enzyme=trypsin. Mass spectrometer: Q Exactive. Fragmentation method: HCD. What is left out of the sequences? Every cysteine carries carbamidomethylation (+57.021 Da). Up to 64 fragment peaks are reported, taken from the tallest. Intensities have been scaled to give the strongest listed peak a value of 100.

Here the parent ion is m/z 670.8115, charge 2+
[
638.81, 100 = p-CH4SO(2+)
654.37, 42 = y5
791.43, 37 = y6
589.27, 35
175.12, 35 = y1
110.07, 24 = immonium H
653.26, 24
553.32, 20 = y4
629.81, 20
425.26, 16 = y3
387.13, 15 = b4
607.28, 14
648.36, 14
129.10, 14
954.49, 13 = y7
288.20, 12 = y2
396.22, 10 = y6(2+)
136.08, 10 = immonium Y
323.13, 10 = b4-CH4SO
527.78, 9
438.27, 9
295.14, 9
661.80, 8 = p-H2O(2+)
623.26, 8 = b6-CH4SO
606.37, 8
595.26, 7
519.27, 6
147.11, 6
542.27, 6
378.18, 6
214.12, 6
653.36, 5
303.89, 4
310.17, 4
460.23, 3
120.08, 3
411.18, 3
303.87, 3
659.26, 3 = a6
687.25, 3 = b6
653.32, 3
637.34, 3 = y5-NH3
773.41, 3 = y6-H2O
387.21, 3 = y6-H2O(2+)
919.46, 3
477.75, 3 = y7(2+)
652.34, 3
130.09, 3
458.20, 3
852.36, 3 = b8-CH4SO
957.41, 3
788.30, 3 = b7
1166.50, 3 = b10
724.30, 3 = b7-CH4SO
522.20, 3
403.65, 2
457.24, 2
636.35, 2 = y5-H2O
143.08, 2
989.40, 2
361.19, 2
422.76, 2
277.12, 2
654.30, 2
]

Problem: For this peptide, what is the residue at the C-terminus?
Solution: Arginine (R)

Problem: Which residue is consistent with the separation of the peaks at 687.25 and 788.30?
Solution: Measured gap 101.05 versus residue mass 101.05: a match to threonine (T).

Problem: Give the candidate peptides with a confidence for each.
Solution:
#1 [Gln->pyro-Glu]-QGAM[Oxidation]YHTQHLR, firm

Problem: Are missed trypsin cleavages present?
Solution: It has none.

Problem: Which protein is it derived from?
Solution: Tensin-1 (TNS1, Q9HBL0), residues 579 to 589.

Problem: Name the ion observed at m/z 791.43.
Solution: m/z 791.43 represents y6, namely the last 6 residues (HTQHLR), charge 1+.